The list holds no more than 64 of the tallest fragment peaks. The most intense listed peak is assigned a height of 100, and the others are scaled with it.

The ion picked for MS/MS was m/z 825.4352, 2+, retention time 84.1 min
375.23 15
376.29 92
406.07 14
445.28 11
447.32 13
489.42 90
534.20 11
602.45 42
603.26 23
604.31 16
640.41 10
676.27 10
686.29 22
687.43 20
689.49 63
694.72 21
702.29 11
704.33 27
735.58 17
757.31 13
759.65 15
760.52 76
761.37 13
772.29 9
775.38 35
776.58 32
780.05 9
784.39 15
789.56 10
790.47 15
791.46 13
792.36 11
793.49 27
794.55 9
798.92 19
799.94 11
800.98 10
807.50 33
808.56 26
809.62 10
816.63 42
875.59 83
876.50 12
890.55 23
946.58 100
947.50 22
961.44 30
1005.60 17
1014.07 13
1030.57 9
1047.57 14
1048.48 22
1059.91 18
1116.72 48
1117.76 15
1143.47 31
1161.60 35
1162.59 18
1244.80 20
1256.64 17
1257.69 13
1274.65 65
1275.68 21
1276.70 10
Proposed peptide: M(ox)EEQGLADASLLK(tmt)
Conf.: near certain
Calculated mass: 1648.8545 Da
Error: +0.8 ppm
Share of listed intensity explained: 65%
Bonds covered: 9 of 12
Organism: Homo sapiens
Neutral mass: 1648.856 Da
Residues the ladder does not order: M1-E3, G5-L6
Ions assigned: 376.29 is y1; 489.42 is y2; 602.45 is y3; 689.49 is y4; 760.52 is y5; 875.59 is y6; 946.58 is y7; 1116.72 is y9; 1244.80 is y10; 406.07 is b3; 534.20 is b4; 704.33 is b6; 775.38 is b7; 961.44 is b9; 1048.48 is b10; 1161.60 is b11; 1274.65 is b12; 686.29 is b6-H2O; 757.31 is b7-H2O; 1256.64 is b12-H2O; 816.63 is parent-H2O++; 761.37 is y5 13C; 876.50 is y6 13C; 947.50 is y7 13C; 1117.76 is y9 13C; 1162.59 is b11 13C; 1257.69 is b12-H2O 13C; 1275.68 is b12 13C

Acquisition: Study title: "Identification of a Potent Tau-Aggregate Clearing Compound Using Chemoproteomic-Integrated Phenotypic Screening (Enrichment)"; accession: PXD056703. Source organism: Homo sapiens. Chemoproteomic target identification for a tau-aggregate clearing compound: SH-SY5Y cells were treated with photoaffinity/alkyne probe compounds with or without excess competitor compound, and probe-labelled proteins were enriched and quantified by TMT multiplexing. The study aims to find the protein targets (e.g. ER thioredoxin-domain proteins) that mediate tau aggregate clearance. The sample: strain: SH-SY5Y; material: cell lysate; extract: streptavidin enrichment of probe-labelled proteins. Protease used: trypsin. Mass spectrometer Orbitrap Fusion Lumos, fragmentation CID. Expect fragment mass errors of up to 0.5 m/z.